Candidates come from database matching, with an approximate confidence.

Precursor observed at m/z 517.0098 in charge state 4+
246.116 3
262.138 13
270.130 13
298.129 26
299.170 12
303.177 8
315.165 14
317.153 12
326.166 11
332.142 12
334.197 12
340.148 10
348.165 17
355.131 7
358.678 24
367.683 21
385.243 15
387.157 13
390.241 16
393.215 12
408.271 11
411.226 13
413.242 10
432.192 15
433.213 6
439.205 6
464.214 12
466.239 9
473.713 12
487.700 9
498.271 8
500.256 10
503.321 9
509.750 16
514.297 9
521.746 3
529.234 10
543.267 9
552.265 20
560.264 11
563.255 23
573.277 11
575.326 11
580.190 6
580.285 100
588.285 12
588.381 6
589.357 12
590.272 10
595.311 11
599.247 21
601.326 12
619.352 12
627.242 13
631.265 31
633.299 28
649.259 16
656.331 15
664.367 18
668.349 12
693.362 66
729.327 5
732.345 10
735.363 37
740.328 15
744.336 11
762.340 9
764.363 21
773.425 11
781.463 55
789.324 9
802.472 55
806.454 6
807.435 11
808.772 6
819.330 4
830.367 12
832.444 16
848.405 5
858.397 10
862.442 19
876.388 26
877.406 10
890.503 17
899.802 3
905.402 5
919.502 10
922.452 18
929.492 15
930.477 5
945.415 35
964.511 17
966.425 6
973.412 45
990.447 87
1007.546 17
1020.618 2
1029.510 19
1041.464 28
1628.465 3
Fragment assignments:
y2 +DK: 262.138
y3 +K: 390.241
y4 +I: 503.321
y7 +LDA: 802.472
y10^2 +NLC(cam): 595.311
b6: 649.259
b7 +I: 762.340
b8 +N: 876.388
b9 +N: 990.447
b10^2 +L: 552.265
b6-H2O: 631.265
b7-H2O: 744.336
b8-H2O: 858.397
b9-NH3: 973.412
b10-H2O^2: 543.267
internal-SIN: 315.165
Peptide matches:
  HTHEGSINNLC(cam)LDAIKDK	very high, 99%
Elemental formula: C86H141N27O30S; Calculated mass: 2064.0058 Da; Precursor error: +2.1 ppm; Share of listed intensity explained: 24%; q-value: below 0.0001; Protein match: Argininosuccinate lyase (argH, A0A1J7BQQ0)

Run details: The sample is from Flavobacterium johnsoniae. Proteins were cut into peptides with trypsin. Tandem mass spectra were obtained on timsTOF Pro.